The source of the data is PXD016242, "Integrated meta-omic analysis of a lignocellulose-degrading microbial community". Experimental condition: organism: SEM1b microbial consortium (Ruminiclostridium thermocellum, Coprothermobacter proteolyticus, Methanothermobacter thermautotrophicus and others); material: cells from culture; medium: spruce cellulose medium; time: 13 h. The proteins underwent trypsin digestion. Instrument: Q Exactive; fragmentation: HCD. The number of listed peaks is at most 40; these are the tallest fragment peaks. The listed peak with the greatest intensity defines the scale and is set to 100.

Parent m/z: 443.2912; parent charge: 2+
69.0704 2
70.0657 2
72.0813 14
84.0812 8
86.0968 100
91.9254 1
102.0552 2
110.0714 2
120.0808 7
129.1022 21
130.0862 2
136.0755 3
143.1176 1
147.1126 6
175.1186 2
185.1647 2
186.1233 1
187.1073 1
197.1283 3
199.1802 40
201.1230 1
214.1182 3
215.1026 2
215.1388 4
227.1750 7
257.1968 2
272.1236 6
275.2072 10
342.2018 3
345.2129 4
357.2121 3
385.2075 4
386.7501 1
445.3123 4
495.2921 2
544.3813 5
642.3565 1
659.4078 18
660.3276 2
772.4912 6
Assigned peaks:
ion	m/z
immonium L/I	86.0968
a2	199.1802
y1-18	129.1022
y6	659.4078
immonium V	72.0813
y2	275.2072
immonium K-17	84.0812
b2	227.1750
y1	147.1126
DVG internal	272.1236
y7	772.4912
y5	544.3813
IDVG internal	385.2075
y4	445.3123
b3	342.2018
y2-18	257.1968
y1-17	130.0862
DV internal	215.1026
y7(2+)	386.7501
DV-28 internal	187.1073
Peptide candidates:
1. IIDVGIKK (near certain, 99%)
Modifications: none | Intensity explained: 85% | Backbone bonds with an ion: 6 of 7 | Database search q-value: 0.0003 | Protein: Riboflavin biosynthesis protein RibD (Cthe_0104, A3DBL6) | Observed mass: 884.568 Da